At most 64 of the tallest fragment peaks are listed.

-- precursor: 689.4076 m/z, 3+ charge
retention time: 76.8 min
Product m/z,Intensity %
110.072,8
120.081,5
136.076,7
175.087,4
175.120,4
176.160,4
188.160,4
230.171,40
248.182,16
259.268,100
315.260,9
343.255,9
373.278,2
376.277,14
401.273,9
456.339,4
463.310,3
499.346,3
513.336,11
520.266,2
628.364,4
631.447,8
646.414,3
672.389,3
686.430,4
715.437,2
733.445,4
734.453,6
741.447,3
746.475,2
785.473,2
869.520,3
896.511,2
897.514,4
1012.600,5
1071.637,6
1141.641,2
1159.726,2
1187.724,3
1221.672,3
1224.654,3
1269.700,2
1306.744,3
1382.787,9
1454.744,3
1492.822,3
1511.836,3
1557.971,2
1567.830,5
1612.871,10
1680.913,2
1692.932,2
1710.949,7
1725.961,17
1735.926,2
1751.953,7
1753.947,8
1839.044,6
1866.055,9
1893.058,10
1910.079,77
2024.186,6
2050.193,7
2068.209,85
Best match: (+229.16)-IGVFSYVPVEN(+0.98)K(+229.16)VR, highly likely, 90%
Modifications: a TMT 6/10/11-plex tag on the N-terminus, deamidation on N11 and a TMT 6/10/11-plex tag on K12; Calculated monoisotopic mass: 2065.1978 Da; Precursor error: +1.6 ppm; Explained intensity: 17%; Bonds covered: 9 of 13; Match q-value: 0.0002; Observed mass: 2065.201 Da
Annotation: 175.120 = y1, 631.447 = y3, 746.475 = y4, 1071.637 = y7, 343.255 = b1, 499.346 = b3, 646.414 = b4, 733.445 = b5, 896.511 = b6, 715.437 = b5-H2O, 315.260 = a1, 120.081 = Imm-F, 136.076 = Imm-Y, 230.171 = intact tag

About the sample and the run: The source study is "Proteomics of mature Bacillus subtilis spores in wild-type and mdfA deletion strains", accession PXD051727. The origin of the sample is Bacillus subtilis PY79. Protease for the digest: trypsin. Spectrometer: Orbitrap Fusion.